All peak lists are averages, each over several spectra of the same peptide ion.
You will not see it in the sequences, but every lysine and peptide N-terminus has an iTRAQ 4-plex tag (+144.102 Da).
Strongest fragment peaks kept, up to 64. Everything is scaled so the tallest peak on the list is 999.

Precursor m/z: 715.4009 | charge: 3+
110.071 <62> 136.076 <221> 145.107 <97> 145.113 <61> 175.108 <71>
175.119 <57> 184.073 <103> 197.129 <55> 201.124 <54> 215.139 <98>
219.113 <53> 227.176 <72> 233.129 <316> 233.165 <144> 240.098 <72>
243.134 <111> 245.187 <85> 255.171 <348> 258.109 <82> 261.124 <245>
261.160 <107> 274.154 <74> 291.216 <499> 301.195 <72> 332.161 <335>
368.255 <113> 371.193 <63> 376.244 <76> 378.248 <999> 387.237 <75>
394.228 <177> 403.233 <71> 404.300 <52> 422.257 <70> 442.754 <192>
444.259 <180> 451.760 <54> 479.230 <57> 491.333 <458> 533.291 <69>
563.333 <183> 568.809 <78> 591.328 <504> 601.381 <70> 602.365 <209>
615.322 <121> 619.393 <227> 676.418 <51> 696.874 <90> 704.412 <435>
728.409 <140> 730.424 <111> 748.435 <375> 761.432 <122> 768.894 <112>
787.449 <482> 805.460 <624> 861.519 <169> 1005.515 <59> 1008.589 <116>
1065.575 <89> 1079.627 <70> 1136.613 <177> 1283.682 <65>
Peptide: ELGFLTPYAFLEQISK (99%)
Theoretical neutral mass: 2143.1809 Da
Share of listed intensity explained: 78%
Order not shown by the fragments: P7-Y8
Identified fragments: y2 (378.248); b6 (805.460); b4 (591.328); y1 (291.216); b6-H2O (787.449); y3 (491.333); b5 (704.412); y5 (748.435); int PYA (332.161); int PY-CO (233.129); int PY (261.124); y4 (619.393); Imm-Y (136.076); y4-NH3 (602.365); a4 (563.333); b3 (444.259); b9 (1136.613); y6 (861.519); int FL-CO (233.165); y7 (1008.589); y5-H2O (730.424); int LE (243.134); int FL (261.160); int LT (215.139); cleaved tag (145.107); b8 (1065.575); int EQ (258.109); b2 (387.237); b1 (274.154); int EQ-H2O (240.098); y4-H2O 2+ (301.195); y4-H2O (601.381); y6-H2O 2+ (422.257); y8 (1079.627); b10 (1283.682); int LEQ (371.193); int PYAF (479.230); int LT-H2O (197.129); int IS (201.124); int AF (219.113); a5 (676.418)

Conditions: The sample analysed here came from Plasmodium falciparum. Ion dissociation was performed by HCD.